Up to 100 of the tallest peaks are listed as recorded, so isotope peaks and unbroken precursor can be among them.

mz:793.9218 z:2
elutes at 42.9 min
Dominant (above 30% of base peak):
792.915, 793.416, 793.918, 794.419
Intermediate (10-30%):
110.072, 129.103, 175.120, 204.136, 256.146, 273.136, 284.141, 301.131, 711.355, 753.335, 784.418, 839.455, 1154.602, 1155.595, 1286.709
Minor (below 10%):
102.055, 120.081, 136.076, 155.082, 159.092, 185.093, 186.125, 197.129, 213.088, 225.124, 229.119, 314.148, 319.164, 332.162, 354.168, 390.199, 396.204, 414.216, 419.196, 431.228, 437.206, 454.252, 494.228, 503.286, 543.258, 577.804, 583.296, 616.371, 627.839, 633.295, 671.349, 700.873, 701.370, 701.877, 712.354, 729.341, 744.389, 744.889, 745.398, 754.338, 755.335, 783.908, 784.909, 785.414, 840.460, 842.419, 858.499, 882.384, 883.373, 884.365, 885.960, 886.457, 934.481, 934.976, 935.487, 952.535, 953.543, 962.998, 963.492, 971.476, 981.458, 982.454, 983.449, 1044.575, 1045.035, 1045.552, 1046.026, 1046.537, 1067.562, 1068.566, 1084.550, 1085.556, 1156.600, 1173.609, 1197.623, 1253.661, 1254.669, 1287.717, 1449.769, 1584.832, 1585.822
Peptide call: HYIEWIELIADGK
Estimated probability: 99%
Not ruled out: -
PTMs: none; Elemental formula: C75H111N17O21; Calculated monoisotopic mass: 1585.8140 Da; Source protein: Desulfoferrodoxin (C3Y92_07990, A0A4P6HKW4); Protein positions: 75-87; Measured neutral mass: 1585.829 Da
Peak annotations:
- precursor++, 793.92
- precursor++ 13C, 794.42
- imm H, 110.07
- b2, 301.13
- a2, 273.14
- y11, 1286.71
- y1-H2O, 129.10
- y2, 204.14
- y4, 390.20
- precursor-H2O++, 784.91
- y11 13C, 1287.72
- b3, 414.22
- imm E, 102.06
- b8, 1084.55
- y10, 1173.61
- b3-H2O, 396.20
- imm W, 159.09
- imm Y, 136.08
- b7, 971.48
- y12, 1449.77
- b6, 842.42
- y3, 319.16
- b4, 543.26
- y9, 1044.58
- b5, 729.34
- precursor-H2O++ 13C, 785.41
- y5, 503.29
- b8 13C, 1085.56
- y6, 616.37
- y2-H2O, 186.13
- y8, 858.50
- b9, 1197.62

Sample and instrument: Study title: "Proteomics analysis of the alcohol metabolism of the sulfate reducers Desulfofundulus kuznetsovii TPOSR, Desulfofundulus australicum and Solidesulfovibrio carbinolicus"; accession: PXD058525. Recorded for this sample: material: cells; genotype: wild type; treatment: electron donor: methanol; dose: 20 mM; medium: sulfate basal medium with cobalt and vitamin B12; time: mid-exponential phase. Proteins were subjected to digestion with trypsin. The spectra come from Orbitrap Exploris 480, and fragmentation was by HCD.